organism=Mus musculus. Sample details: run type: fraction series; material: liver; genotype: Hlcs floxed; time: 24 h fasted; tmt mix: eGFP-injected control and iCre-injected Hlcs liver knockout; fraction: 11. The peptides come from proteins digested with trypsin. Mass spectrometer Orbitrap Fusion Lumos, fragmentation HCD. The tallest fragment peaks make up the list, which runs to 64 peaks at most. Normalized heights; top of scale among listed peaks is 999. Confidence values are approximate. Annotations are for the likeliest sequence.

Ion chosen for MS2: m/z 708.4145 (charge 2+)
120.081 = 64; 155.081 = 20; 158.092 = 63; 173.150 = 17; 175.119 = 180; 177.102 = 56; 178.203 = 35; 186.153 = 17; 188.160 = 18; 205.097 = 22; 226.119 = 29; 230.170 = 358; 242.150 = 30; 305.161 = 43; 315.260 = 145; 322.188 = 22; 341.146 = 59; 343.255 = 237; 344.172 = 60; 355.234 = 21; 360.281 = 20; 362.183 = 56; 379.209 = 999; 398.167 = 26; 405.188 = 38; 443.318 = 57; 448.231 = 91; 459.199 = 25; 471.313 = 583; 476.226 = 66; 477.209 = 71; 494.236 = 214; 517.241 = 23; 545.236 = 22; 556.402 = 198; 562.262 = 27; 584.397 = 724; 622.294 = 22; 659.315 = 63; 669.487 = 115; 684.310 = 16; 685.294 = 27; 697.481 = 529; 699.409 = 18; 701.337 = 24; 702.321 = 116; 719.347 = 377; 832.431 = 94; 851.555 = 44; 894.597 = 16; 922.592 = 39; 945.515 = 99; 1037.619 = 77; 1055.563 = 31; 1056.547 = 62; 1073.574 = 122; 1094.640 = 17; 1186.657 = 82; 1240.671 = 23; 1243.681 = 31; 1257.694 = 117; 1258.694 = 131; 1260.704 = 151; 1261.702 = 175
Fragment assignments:
  175.12 y1
  322.19 y2
  379.21 y3
  494.24 y4
  622.29 y6
  719.35 y7
  832.43 y8
  945.52 y9
  1073.57 y10
  343.26 b1
  471.31 b2
  584.40 b3
  697.48 b4
  851.56 b6
  922.59 b7
  1037.62 b8
  1094.64 b9
  158.09 y1-NH3
  305.16 y2-NH3
  362.18 y3-NH3
  476.23 y4-H2O
  477.21 y4-NH3
  702.32 y7-NH3
  1056.55 y10-NH3
  315.26 a1
  443.32 a2
  556.40 a3
  669.49 a4
  894.60 a7
  699.41 prec-H2O^2+
  155.08 int PG
  177.10 int GF-CO
  205.10 int GF
  226.12 int PGA
  242.15 int QL
  341.15 int PGAN[+0.9840]
  355.23 int QLI
  398.17 int PGAN[+0.9840]G
  545.24 int PGAN[+0.9840]GF
  120.08 imm. F
  230.17 tag ion
Possible peptides:
1. [+229.1629]-LQLIPGAN[+0.9840]GFR (confident, 99%)
Mods: a TMT 6/10/11-plex tag on the N-terminus and deamidation on N8
Calculated monoisotopic mass: 1414.8135 Da
Error: +0.6 ppm
Matched intensity: 83%
Cleavages seen: 10 of 10
Species: Mus musculus
Precursor neutral mass: 1414.814 Da
Residues the ladder does not order: none